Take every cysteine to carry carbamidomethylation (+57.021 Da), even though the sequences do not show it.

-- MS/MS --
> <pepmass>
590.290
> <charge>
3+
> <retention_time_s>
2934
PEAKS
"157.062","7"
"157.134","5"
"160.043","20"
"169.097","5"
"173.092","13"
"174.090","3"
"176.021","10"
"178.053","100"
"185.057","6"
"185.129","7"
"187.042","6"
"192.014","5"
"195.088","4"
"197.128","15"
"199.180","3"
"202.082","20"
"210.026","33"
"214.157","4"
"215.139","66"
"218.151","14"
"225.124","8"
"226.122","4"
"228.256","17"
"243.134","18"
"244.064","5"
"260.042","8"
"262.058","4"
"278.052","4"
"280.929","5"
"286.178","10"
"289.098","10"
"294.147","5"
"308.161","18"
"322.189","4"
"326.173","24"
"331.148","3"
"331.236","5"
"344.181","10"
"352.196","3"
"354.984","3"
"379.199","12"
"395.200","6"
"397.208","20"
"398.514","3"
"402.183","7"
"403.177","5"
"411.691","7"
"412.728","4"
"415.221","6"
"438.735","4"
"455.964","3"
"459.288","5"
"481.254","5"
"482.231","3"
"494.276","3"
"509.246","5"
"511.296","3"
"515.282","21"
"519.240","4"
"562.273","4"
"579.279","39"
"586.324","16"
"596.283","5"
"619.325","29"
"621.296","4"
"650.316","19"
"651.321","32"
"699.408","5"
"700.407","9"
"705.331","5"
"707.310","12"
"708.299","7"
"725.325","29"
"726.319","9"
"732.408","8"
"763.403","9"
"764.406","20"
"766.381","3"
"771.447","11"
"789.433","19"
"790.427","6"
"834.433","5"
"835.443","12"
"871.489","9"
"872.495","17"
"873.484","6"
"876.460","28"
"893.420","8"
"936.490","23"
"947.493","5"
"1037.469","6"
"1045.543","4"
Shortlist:
1. SNIGHSEPASGLCQIAK: 45%
2. SNLGHSEPASGLCQIAK: 45%
These differ only by I and L, which have the same mass.
Explained peaks, assuming the first:
* 218.15 = y2
* 331.24 = y3
* 459.29 = y4
* 619.33 = y5
* 732.41 = y6
* 789.43 = y7
* 876.46 = y8
* 438.74 = y8^2
* 947.49 = y9
* 202.08 = b2
* 509.25 = b5
* 596.28 = b6
* 725.33 = b7
* 411.69 = b8^2
* 893.42 = b9
* 1037.47 = b11
* 519.24 = b11^2
* 185.06 = b2-17
* 707.31 = b7-18
* 708.30 = b7-17
* 403.18 = b8-17^2
* 174.09 = a2
* 481.25 = a5
* 402.18 = internal-LCQ

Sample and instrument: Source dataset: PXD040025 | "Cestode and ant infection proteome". Sample source (organism): Temnothorax nylanderi. The peptides result from digestion with trypsin. Peptides were fragmented with HCD and the spectra were recorded on Q Exactive HF.